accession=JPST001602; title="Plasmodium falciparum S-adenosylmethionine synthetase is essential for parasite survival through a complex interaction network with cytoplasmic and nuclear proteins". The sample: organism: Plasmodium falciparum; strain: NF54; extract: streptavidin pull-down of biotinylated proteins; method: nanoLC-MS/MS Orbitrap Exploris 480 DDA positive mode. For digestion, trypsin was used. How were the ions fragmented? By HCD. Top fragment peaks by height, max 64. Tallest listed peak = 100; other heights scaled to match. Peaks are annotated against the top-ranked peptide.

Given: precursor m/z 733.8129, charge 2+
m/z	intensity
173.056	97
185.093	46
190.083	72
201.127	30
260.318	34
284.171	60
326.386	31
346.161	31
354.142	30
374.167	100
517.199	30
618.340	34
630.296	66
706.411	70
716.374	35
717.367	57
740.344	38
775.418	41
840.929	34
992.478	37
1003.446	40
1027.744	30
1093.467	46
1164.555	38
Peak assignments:
190.08  y2
374.17  y4
1003.45  y9
173.06  b2
1093.47  b9
354.14  internal HTD
Peptide candidates: {"DGYQLYHTDPSGN": "favoured, 75%"}
Measured neutral mass: 1465.611 Da